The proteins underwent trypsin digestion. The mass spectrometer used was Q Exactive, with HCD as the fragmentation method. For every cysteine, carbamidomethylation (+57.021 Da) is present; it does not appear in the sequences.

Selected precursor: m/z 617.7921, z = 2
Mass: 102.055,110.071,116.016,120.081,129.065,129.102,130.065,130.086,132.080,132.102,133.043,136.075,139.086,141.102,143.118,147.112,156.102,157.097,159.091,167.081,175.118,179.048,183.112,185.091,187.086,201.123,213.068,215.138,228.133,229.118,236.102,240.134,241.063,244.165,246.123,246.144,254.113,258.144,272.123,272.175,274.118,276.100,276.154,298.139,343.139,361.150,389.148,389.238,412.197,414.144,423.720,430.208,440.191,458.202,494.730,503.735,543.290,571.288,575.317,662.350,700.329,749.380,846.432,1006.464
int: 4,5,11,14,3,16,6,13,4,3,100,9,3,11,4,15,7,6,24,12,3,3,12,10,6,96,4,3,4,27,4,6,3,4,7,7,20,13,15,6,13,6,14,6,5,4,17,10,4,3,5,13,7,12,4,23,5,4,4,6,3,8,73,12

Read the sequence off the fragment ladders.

The precursor's neutral mass is 1233.570 Da, given m/z 617.7921 and charge 2+.

The y-ion series, read from the C-terminus, with a start of 19.018 (water plus a proton):
y1 147.112: +128.094 = K
y2 276.154: +129.042 = E
y3 389.238: +113.084 = L/I
y4 575.317: +186.079 = W
y5 662.350: +87.033 = S
y6 749.380: +87.030 = S
y7 846.432: +97.052 = P
y8 1006.464: +160.032 = C(+57.02)
Final y -> MH+: 228.11 = a gap that fits D + L/I, or E + V, or M + P (order open)

b ladder, read from the N-terminal end, beginning with a proton (1.007):
b2 229.118: +228.111 = a gap that fits D + L/I, or E + V, or M + P (order open)
b3 389.148: +160.030 = C(+57.02)

The steps fix (228.111 Da)CPSSWLEK, where a mass stands for residues that they leave open. I and L are not distinguished.

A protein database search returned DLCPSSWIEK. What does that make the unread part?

- DL: calculated 228.111, observed 228.111
Peptide mass: 1233.570 Da (calculated).

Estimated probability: 99%
Fragment assignments: [(133.043, "immonium C(cam)"), (201.123, "a_2+"), (846.432, "y_7+"), (229.118, "b_2+"), (159.091, "immonium W"), (503.735, "y_8++"), (254.113, "internal-PSS-H2O"), (389.148, "b_3+"), (129.102, "y_1-H2O+"), (272.123, "internal-PSS"), (147.112, "y_1+"), (276.154, "y_2+"), (258.144, "y_2-H2O+"), (274.118, "internal-SW"), (130.086, "y_1-NH3+"), (167.081, "internal-PS-H2O"), (458.202, "internal-LCPS"), (1006.464, "y_8+"), (185.091, "internal-PS"), (389.238, "y_3+"), (749.380, "y_6+"), (246.123, "internal-SW-CO"), (157.097, "internal-PS-CO"), (662.350, "y_5+"), (423.720, "y_7++"), (494.730, "y_8-H2O++"), (102.055, "immonium E"), (575.317, "y_4+"), (571.288, "internal-PSSWI"), (361.150, "a_3+"), (700.329, "internal-PSSWIE")]